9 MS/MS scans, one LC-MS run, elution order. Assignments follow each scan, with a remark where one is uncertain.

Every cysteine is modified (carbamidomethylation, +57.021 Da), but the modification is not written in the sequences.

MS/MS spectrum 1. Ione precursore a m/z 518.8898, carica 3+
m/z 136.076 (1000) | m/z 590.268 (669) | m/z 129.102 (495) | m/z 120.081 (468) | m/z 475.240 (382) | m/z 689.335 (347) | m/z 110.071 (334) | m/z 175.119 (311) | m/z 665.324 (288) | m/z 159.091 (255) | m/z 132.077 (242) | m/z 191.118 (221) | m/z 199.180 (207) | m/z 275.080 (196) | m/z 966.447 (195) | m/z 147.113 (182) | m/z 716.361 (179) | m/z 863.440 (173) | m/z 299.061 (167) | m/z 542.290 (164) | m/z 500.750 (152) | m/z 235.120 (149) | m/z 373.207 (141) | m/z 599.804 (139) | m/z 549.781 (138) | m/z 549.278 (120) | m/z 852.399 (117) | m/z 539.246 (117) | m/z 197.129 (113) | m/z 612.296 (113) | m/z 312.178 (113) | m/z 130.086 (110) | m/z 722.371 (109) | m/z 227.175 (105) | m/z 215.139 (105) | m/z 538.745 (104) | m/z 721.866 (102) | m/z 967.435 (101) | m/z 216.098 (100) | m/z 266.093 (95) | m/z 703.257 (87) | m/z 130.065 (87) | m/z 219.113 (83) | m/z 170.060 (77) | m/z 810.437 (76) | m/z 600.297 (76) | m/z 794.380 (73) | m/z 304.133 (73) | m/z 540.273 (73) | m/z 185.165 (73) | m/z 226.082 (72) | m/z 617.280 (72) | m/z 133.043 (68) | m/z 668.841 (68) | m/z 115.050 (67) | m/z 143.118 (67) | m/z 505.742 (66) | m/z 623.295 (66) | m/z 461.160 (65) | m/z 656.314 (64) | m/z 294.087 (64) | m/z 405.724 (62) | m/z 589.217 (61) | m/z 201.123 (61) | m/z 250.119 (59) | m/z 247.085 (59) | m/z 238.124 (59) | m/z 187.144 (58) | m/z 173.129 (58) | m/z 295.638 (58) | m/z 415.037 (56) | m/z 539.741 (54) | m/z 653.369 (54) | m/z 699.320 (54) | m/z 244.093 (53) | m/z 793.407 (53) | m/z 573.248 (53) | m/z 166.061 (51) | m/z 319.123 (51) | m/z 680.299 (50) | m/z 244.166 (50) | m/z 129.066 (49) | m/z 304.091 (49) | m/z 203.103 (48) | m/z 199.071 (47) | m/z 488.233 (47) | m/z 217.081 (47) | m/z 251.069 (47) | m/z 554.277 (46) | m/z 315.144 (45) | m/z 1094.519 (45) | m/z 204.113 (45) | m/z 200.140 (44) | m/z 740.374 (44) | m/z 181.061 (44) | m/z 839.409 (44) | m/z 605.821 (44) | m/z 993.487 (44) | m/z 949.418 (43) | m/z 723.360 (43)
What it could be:
  NCWQNYVDFH(+15.99)R (low, 55%)
Neutral mass: 1553.648 Da
Matched peaks:
110.071	Imm-H
120.081	Imm-F
133.043	Imm-C(cam)
136.076	Imm-Y
159.091	Imm-W
175.119	y1
238.124	y3^2
247.085	a2
275.080	b2
295.638	y4^2
315.144	internal WQ
461.160	b3
475.240	y3
538.745	y8-H2O^2
539.246	y8-NH3^2
589.217	b4
590.268	y4
689.335	y5
703.257	b5
852.399	y6
949.418	y7-NH3
966.447	y7

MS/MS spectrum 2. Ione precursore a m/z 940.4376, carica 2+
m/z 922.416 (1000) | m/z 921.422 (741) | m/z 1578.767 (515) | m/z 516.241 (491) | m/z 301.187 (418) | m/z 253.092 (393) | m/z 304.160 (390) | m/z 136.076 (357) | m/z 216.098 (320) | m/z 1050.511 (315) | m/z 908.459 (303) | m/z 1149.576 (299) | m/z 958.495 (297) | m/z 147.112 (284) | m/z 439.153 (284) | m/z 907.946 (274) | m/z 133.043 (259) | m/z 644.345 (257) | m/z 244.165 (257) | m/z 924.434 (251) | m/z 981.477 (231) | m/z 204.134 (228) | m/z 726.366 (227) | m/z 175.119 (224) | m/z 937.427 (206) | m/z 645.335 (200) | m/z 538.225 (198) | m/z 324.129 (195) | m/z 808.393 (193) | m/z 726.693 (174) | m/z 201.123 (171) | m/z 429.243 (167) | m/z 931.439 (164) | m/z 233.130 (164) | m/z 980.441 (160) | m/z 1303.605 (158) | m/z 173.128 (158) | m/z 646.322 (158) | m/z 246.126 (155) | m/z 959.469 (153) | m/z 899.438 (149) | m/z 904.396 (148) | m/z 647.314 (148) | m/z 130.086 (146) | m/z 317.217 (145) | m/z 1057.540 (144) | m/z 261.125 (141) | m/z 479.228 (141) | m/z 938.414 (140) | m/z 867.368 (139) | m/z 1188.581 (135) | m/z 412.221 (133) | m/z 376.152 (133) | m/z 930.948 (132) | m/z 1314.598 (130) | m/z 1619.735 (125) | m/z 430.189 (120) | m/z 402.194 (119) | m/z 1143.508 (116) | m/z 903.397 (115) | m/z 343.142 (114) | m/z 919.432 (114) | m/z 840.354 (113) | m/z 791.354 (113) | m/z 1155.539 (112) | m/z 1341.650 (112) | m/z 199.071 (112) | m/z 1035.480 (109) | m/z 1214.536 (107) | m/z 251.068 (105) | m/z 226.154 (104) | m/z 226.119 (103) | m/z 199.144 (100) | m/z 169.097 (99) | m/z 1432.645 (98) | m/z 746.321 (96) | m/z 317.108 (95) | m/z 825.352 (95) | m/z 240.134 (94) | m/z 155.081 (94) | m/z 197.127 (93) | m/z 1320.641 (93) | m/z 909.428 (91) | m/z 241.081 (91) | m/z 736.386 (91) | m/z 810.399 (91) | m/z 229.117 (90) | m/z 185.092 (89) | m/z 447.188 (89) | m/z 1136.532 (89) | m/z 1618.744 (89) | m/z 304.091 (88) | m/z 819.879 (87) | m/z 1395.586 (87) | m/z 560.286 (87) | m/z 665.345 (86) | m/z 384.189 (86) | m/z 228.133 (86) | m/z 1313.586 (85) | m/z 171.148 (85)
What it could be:
  M(+15.99)LDAEDMVNTVKPDER selected as M+1 (high, 99%)
Monoisotopic mass: 1877.8499 Da
Neutral mass: 1878.861 Da (M+1 peak)
Matched peaks:
175.119	y1
197.127	b2-CH4SO
233.130	a2
261.125	b2
304.160	y2
376.152	b3
447.188	b4
516.241	y4
644.345	y5
726.366	y6-NH3
958.495	y8
1188.581	y10
1303.605	y11
1432.645	y12
1618.744	y14
1619.735	y14 13C

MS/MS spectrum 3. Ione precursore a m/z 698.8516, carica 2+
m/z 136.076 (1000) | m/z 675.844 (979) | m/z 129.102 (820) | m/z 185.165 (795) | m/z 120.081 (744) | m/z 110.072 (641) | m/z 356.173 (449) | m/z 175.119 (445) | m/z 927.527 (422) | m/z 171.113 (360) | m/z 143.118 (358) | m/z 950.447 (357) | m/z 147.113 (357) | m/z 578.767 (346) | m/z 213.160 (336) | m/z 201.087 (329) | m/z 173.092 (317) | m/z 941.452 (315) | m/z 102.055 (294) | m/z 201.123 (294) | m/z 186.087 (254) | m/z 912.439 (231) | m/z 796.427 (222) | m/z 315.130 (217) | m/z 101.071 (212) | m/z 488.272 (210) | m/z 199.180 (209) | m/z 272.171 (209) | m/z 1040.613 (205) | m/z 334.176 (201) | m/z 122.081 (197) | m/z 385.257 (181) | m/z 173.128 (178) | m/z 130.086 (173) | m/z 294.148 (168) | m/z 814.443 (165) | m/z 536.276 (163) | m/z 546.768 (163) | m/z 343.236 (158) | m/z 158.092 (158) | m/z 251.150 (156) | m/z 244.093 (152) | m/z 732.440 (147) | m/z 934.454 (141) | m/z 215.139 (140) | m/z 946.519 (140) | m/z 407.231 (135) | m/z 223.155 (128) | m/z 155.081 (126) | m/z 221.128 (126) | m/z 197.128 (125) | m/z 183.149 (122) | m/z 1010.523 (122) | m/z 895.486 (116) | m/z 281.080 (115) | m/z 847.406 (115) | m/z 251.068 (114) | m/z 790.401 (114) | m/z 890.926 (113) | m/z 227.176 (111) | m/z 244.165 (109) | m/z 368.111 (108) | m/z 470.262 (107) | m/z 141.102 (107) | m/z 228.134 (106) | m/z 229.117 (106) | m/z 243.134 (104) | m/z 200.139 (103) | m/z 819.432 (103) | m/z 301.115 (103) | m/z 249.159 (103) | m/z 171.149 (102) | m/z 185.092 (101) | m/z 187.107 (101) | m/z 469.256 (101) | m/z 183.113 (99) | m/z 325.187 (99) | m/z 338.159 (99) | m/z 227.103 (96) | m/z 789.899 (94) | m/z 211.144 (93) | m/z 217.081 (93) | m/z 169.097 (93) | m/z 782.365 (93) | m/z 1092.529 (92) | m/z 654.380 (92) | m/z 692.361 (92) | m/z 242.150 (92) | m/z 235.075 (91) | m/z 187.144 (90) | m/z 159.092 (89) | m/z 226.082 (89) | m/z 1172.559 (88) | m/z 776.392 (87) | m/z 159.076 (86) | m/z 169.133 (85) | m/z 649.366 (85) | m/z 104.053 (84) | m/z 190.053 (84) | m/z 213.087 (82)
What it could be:
  AENADVFIELM(+15.99)K selected as M+1 (high, 98%)
Monoisotopic mass: 1394.6752 Da
Neutral mass: 1395.689 Da (M+1 peak)
Matched peaks:
102.055	Imm-E
104.053	Imm-M
120.081	Imm-F
129.102	y1-H2O
130.086	y1-NH3
147.113	y1
173.092	a2
201.087	b2
294.148	y2
315.130	b3
343.236	y3-CH4SO
407.231	y3
536.276	y4
796.427	y6
946.519	y8-CH4SO
1010.523	y8

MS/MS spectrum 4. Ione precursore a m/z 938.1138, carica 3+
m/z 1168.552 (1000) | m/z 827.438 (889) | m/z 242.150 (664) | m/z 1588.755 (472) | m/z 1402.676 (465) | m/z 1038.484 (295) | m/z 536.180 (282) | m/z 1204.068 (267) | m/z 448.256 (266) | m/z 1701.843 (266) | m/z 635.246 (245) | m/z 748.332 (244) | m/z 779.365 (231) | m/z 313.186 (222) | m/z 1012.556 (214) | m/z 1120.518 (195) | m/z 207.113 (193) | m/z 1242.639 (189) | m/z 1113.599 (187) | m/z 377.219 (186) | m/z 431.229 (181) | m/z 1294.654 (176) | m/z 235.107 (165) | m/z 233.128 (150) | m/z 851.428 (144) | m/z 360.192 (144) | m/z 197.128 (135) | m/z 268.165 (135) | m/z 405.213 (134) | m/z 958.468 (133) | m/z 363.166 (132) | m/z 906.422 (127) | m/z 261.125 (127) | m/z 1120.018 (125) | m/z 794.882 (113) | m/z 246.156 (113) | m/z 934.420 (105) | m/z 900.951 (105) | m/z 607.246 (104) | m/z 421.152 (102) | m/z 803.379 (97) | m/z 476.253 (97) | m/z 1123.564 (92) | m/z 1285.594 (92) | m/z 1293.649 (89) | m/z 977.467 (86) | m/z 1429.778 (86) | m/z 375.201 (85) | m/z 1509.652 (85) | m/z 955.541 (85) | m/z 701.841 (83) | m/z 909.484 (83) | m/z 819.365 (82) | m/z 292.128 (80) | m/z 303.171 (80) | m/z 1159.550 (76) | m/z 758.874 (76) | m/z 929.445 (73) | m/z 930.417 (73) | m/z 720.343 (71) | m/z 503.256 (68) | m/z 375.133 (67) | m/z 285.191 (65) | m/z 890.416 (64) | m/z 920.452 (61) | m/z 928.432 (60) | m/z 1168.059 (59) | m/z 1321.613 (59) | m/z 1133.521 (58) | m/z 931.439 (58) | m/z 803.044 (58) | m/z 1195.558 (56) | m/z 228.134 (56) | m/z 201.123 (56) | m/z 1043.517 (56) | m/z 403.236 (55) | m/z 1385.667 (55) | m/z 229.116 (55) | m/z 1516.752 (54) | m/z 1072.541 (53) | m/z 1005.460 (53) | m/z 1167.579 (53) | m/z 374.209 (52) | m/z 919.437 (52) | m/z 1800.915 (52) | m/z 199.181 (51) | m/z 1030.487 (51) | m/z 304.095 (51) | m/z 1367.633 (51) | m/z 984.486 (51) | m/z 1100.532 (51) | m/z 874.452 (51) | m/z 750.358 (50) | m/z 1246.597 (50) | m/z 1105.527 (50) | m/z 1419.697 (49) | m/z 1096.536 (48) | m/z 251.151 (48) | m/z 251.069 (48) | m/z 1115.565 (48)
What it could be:
  GLAYAPYCDVLWCETGKPNLQEAR selected as M+1 (high, 99%)
Monoisotopic mass: 2810.3156 Da
Neutral mass: 2811.320 Da (M+1 peak)
Matched peaks:
207.113	internal AY-CO
228.134	internal NL
233.128	internal PY-CO
235.107	internal AY
242.150	b3
246.156	y2
261.125	internal PY
375.133	internal CDV
375.201	y3
377.219	a4
405.213	b4
421.152	internal PYC
448.256	a5
476.253	b5
503.256	y4
536.180	internal PYCD
635.246	internal PYCDV
701.841	y12^2
748.332	internal PYCDVL
794.882	y13^2
827.438	y7
851.428	y14^2
900.951	y15^2
955.541	y8
958.468	y16^2
1012.556	y9
1038.484	y17^2
1113.599	y10
1120.018	y18^2
1120.518	y18^2 13C
1159.550	y19-H2O^2
1168.552	y19^2
1195.558	y20-NH3^2
1204.068	y20^2
1242.639	y11
1285.594	y21^2
1385.667	y12-NH3
1402.676	y12
1588.755	y13
1701.843	y14
1800.915	y15

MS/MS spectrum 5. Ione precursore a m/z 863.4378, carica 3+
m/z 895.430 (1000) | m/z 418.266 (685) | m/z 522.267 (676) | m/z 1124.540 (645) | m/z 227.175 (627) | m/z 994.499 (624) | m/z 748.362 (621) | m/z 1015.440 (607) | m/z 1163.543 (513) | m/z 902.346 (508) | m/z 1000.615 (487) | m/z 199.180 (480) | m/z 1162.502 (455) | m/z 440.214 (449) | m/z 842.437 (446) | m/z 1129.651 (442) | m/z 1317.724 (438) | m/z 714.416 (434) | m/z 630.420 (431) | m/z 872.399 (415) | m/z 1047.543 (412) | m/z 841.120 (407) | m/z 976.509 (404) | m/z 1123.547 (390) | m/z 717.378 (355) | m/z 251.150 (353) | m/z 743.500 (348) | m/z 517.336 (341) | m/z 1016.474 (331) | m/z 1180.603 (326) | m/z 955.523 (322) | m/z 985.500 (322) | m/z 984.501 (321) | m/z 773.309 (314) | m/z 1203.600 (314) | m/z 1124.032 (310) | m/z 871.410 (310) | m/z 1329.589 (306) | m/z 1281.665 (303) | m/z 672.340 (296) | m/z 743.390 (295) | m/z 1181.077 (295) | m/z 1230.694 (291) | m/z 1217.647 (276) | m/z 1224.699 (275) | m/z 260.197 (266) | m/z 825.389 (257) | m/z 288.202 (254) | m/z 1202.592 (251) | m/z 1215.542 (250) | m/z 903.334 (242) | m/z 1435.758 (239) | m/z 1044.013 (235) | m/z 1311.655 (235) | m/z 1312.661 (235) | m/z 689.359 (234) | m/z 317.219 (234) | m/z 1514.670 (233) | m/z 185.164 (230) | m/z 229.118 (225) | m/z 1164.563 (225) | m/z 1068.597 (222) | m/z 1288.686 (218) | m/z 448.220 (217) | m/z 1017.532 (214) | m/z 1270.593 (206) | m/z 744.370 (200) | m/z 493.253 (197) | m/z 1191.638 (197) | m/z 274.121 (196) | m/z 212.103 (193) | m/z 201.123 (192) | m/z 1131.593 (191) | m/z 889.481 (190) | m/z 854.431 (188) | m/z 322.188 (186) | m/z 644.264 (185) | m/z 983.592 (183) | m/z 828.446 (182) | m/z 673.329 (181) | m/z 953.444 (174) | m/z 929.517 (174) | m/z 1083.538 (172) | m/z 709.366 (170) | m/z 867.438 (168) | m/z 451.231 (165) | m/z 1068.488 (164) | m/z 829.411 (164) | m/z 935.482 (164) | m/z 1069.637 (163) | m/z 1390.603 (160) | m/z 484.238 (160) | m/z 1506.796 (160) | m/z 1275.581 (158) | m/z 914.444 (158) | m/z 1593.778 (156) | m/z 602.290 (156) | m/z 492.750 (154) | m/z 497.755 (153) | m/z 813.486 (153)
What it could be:
  LLICGSGNGAHAFAGIASSLQGTEVR selected as M+2 (low, 55%)
  LLICGSGN(+0.98)GAHAFAGIASSLQGTEVR selected as M+1 (very low, 35%)
Neutral mass: 2587.292 Da (M+2 peak)
Matched peaks for the leading candidate:
199.180	a2
227.175	b2
672.340	y6-NH3
689.359	y6
709.366	y14-H2O^2
854.431	b9-H2O
889.481	y8
976.509	y9
1044.013	y22^2
1047.543	y10
1083.538	b23-H2O^2
1124.032	y23^2
1124.540	y23^2 13C
1217.647	y12
1288.686	y13
1435.758	y14
1506.796	y15
1593.778	b17-NH3

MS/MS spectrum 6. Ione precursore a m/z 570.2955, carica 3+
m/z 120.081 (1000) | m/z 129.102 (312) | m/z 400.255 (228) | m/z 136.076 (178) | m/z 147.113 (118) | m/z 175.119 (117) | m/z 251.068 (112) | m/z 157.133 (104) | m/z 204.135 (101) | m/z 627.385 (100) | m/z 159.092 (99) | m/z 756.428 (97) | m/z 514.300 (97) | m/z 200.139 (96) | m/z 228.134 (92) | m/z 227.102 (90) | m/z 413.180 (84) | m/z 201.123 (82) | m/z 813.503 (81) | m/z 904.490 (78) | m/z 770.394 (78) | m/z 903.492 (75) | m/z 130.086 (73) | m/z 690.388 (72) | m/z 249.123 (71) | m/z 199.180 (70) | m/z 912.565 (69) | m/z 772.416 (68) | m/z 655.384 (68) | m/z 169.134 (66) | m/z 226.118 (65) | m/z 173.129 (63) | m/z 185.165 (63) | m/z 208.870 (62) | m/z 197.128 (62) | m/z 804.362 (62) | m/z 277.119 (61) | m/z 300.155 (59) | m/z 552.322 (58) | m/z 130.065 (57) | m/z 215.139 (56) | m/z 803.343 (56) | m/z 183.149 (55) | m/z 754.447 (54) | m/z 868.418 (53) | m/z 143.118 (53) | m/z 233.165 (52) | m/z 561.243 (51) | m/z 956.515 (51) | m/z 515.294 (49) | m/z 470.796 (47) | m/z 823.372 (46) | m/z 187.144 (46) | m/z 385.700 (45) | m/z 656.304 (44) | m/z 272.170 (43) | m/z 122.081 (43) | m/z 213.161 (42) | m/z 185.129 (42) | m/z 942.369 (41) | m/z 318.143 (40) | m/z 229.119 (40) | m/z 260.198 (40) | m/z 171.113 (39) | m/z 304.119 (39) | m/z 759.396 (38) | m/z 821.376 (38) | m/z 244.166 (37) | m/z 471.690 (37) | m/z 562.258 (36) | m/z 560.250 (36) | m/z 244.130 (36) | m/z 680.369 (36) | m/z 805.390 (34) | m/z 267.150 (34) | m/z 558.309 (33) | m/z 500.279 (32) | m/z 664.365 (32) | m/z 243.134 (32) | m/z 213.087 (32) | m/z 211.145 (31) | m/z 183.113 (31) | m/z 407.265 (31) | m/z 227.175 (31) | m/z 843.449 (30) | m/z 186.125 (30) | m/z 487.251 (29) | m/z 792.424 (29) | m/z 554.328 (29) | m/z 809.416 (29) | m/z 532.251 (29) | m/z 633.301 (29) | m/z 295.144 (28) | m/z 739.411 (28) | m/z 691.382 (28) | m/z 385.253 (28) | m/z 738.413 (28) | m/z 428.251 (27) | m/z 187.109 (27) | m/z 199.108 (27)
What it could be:
  KQM(+15.99)TGFGGMVTFFIK selected as M+1 (fairly high, 95%)
Monoisotopic mass: 1706.8524 Da
Neutral mass: 1707.865 Da (M+1 peak)
Matched peaks:
120.081	b2-H2O^2
129.102	y1-H2O
130.086	y1-NH3
147.113	y1
204.135	y3^2
260.198	y2
407.265	y3
500.279	y9^2
554.328	y4
562.258	b5
655.384	y5
754.447	y6
823.372	b8

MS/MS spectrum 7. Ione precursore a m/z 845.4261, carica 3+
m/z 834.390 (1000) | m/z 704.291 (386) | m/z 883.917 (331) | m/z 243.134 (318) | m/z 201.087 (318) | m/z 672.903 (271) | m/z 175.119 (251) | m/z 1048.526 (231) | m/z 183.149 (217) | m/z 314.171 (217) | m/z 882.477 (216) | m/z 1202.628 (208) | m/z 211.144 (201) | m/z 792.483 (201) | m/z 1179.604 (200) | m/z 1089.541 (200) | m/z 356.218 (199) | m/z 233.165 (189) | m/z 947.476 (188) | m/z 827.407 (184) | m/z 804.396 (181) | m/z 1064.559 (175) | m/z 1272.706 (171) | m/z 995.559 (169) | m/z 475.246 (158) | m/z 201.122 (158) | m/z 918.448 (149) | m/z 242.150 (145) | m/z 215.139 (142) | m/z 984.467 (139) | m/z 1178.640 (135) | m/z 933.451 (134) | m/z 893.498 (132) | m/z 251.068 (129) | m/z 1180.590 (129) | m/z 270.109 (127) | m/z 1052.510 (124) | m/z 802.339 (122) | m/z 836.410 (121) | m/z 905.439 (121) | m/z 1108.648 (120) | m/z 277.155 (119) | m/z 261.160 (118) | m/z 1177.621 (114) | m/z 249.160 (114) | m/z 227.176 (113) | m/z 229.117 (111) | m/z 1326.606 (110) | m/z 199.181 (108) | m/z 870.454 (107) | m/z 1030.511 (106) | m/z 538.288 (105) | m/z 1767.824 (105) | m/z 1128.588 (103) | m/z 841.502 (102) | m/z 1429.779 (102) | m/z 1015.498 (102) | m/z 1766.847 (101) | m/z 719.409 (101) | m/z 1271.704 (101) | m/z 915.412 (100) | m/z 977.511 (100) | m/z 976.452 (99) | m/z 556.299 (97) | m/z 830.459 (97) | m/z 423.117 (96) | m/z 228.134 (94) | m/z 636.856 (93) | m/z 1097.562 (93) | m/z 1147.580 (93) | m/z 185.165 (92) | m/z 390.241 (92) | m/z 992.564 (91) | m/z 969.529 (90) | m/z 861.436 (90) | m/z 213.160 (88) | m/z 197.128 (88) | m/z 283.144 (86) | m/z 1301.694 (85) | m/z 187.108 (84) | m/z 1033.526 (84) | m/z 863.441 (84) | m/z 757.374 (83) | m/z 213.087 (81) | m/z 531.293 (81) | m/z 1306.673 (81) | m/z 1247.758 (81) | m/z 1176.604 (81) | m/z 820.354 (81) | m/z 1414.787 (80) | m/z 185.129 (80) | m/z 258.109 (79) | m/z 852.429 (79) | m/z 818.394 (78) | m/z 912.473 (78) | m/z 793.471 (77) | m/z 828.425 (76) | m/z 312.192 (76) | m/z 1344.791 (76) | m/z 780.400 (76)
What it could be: no reliable match
Neutral mass: 2533.256 Da

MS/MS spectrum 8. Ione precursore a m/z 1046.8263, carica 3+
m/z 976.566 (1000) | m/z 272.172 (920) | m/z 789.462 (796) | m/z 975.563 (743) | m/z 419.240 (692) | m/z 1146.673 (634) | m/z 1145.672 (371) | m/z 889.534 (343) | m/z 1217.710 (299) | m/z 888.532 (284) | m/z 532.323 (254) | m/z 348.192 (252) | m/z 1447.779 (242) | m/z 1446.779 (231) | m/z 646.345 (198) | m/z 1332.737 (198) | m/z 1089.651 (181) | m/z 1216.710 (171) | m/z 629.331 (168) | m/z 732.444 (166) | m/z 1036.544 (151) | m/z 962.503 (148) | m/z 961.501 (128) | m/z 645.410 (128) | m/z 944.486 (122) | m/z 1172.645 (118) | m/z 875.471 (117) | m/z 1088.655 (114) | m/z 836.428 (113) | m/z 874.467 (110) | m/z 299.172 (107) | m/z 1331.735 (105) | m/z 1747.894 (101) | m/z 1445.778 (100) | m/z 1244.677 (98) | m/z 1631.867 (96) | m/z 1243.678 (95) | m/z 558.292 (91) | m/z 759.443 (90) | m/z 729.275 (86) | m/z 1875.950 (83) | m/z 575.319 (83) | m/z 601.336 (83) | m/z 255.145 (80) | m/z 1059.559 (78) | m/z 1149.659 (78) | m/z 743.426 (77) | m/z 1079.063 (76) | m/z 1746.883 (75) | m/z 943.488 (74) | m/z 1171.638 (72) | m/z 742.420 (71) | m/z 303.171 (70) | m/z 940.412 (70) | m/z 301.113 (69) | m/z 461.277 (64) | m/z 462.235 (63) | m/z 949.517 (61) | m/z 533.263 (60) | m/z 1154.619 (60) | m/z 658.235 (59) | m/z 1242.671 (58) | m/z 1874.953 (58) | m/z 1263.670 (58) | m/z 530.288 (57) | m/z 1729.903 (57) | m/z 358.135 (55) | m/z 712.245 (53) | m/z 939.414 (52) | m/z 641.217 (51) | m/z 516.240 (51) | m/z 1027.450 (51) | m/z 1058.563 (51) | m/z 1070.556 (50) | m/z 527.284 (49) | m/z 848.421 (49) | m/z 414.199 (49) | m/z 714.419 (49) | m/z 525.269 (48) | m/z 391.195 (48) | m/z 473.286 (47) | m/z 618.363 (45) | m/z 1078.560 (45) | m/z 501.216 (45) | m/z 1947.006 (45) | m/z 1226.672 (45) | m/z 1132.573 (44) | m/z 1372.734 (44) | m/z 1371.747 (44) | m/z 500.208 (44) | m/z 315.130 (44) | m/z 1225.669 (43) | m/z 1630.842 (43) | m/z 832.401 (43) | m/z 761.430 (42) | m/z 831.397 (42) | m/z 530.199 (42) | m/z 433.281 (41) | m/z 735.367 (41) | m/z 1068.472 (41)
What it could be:
  SMFDFDDYADTVPINAANLSITFDAVQR selected as M+2 (fairly high, 85%)
Monoisotopic mass: 3135.4495 Da
Neutral mass: 3137.457 Da (M+2 peak)
Matched peaks:
473.286	y4
575.319	y10^2
735.367	y6
836.428	y7
949.517	y8
1036.544	y9
1058.563	y20^2
1263.670	y11
1729.903	y16

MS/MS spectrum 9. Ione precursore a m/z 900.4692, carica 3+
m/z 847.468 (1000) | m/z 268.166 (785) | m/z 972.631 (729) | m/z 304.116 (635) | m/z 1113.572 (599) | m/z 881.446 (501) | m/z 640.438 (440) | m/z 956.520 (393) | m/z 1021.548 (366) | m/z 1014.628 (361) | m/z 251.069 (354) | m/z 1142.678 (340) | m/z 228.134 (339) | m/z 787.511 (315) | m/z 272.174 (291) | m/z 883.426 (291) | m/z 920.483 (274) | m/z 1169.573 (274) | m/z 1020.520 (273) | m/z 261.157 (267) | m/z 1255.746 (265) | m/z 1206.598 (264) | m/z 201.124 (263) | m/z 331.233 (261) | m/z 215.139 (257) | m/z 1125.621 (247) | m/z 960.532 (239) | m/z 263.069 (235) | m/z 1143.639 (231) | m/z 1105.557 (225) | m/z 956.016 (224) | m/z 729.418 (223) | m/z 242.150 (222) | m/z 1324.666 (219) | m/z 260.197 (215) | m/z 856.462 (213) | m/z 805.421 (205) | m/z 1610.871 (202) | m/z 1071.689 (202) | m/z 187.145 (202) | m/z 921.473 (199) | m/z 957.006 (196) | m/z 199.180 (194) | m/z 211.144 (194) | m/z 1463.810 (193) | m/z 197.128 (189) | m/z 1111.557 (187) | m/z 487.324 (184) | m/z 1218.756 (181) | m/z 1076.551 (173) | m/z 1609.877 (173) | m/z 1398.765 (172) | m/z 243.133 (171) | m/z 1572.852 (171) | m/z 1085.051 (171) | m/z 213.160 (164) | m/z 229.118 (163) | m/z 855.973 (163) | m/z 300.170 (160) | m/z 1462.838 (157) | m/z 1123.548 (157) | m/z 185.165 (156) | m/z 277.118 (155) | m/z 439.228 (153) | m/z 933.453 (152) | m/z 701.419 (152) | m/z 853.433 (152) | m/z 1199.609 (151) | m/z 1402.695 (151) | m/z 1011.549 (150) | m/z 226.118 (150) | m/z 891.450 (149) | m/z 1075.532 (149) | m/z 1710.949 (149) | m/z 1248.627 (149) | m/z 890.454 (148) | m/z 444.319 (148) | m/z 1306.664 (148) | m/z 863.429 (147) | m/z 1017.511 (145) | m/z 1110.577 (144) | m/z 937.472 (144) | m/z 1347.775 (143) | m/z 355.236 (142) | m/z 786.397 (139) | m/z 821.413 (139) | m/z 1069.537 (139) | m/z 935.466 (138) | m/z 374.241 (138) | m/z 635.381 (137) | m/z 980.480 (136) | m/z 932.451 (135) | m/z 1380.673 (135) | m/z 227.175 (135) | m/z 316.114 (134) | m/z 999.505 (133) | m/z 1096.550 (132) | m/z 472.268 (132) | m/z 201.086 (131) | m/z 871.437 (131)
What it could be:
  ATLWGEEAETFDEFVGKFPVLALK selected as M+2 (high, 99%)
Monoisotopic mass: 2696.3738 Da
Neutral mass: 2698.386 Da (M+2 peak)
Matched peaks:
260.197	y2
268.166	b3-H2O
316.114	internal GEE
331.233	y3
444.319	y4
640.438	y6
787.511	y7
847.468	y15-NH3^2
855.973	y15^2
920.483	y16^2
956.016	y17^2
956.520	y17^2 13C
972.631	y9
1011.549	y18-H2O^2
1020.520	y18^2
1071.689	y10
1076.551	y19-NH3^2
1085.051	y19^2
1113.572	y20^2
1206.598	y21^2
1218.756	y11
1462.838	y13
1609.877	y14
1610.871	y14 13C
1710.949	y15

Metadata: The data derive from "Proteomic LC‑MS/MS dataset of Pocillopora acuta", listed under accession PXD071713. Organism of origin: Pocillopora acuta. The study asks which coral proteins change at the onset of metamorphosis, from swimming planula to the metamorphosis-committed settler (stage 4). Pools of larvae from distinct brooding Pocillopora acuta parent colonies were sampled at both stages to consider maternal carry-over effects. The sample: material: whole larvae (pool of 10); time: stage 4 settler. The proteins were cleaved with trypsin. Instrument: Q Exactive HF (fragmentation by HCD).